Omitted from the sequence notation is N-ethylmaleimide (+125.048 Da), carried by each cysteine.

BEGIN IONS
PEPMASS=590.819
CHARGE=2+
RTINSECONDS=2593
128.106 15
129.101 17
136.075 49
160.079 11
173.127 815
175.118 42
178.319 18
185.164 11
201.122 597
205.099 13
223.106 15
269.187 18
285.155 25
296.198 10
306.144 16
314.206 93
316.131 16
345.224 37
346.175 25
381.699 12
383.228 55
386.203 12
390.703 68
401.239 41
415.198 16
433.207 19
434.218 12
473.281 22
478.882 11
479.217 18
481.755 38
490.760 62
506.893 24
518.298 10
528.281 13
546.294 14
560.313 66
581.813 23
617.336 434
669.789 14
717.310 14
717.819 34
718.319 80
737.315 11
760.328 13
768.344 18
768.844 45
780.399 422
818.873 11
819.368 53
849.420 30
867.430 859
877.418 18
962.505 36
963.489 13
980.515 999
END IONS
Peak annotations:
175.118	y1 +R
345.224	y3 +GL
473.281	y4 +Q
560.313	y5 +S
617.336	y6 +G
780.399	y7 +Y
390.703	y7(2+)
867.430	y8 +S
434.218	y8(2+)
980.515	y9 +L
490.760	y9(2+)
201.122	b2 +TV
314.206	b3 +L
401.239	b4 +S
381.699	y7-H2O(2+)
849.420	y8-H2O
962.505	y9-H2O
963.489	y9-NH3
481.755	y9-H2O(2+)
296.198	b3-H2O
383.228	b4-H2O
546.294	b5-H2O
173.127	a2
581.813	precursor-H2O(2+)
386.203	internal SQGL
136.075	immonium Y
Suggested sequence: TVLSYGSQGLR (prob. 0.99)
Theoretical neutral mass: 1179.6248 Da; Share of listed intensity explained: 89%; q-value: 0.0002; Neutral mass: 1179.623 Da

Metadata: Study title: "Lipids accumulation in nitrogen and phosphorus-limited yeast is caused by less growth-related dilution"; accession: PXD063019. The study covers Yarrowia lipolytica and Rhodotorula toruloides. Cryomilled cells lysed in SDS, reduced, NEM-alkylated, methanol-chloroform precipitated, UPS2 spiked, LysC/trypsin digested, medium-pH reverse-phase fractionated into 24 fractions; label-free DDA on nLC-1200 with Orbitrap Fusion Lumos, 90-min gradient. Protease for the digest: trypsin. Fragment ions were generated by HCD.